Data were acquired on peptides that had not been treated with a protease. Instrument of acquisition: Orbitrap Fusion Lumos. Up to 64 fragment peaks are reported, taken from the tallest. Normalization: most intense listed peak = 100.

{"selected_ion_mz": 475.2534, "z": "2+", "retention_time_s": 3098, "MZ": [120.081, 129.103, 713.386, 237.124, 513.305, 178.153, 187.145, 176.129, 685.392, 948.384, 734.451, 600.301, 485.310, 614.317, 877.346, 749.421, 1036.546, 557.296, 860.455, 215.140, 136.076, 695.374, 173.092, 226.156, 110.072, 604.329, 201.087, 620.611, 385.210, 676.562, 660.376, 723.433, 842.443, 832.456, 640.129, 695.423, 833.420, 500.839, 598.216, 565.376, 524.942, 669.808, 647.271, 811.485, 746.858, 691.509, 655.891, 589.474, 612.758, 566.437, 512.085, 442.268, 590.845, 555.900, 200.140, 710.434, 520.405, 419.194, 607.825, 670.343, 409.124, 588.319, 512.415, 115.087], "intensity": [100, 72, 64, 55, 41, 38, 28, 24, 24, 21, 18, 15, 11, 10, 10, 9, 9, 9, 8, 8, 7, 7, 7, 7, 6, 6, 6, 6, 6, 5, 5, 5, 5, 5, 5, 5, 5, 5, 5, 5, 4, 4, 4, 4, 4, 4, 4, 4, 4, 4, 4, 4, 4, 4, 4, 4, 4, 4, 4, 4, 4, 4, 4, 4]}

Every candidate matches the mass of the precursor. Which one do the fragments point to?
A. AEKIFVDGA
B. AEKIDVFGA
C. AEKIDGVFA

AEKIDGVFA, candidate C.

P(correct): 99%
Peak identities:
| m/z | ion |
|---|---|
| 120.081 | F immonium |
| 713.386 | b7 |
| 237.124 | y2 |
| 685.392 | a7 |
| 614.317 | b6 |
| 749.421 | y7 |
| 557.296 | b5 |
| 860.455 | b8 |
| 695.374 | b7-H2O |
| 173.092 | a2 |
| 201.087 | b2 |
| 385.210 | internal-IDGV |
| 842.443 | b8-H2O |
| 832.456 | a8 |
| 442.268 | b4 |
| 419.194 | internal-DGVF |